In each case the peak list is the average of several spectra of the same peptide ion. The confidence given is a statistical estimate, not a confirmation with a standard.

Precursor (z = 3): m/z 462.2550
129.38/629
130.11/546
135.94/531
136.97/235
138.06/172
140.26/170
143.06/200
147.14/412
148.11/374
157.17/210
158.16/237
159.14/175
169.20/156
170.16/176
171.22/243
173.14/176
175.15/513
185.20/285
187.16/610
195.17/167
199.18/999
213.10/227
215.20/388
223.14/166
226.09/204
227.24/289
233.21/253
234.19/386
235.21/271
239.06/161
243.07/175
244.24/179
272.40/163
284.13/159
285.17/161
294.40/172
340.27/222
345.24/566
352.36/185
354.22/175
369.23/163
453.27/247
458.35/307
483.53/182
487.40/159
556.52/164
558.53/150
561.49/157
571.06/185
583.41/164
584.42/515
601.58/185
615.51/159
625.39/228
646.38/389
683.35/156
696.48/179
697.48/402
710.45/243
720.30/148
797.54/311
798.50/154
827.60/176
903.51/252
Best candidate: LLETMTTHLPTK, 98%
Mods: none; Formula: C61H105N15O19S; Monoisotopic mass: 1383.7432 Da; Order taken from the database: E3-M5, T7-H8, P10-T11
Fragment annotation:
129.38/629 none
130.11/546 y1-NH3
135.94/531 none
136.97/235 none
138.06/172 none
140.26/170 none
143.06/200 none
147.14/412 y1
148.11/374 none
157.17/210 none
158.16/237 none
159.14/175 none
169.20/156 none
170.16/176 none
171.22/243 none
173.14/176 y3++
175.15/513 none
185.20/285 none
187.16/610 none
195.17/167 none
199.18/999 a2
213.10/227 none
215.20/388 none
223.14/166 none
226.09/204 none
227.24/289 b2
233.21/253 none
234.19/386 none
235.21/271 none
239.06/161 none
243.07/175 none
244.24/179 none
272.40/163 none
284.13/159 none
285.17/161 none
294.40/172 none
340.27/222 none
345.24/566 y3
352.36/185 none
354.22/175 none
369.23/163 none
453.27/247 none
458.35/307 y4
483.53/182 none
487.40/159 none
556.52/164 none
558.53/150 none
561.49/157 none
571.06/185 none
583.41/164 none
584.42/515 none
601.58/185 none
615.51/159 none
625.39/228 none
646.38/389 none
683.35/156 none
696.48/179 y6
697.48/402 none
710.45/243 none
720.30/148 none
797.54/311 y7
798.50/154 y7 M+1
827.60/176 none
903.51/252 none

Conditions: Organism of origin: Zea mays. The data were collected using HCD fragmentation. MS2 resolution: low (0.5 m/z tolerance).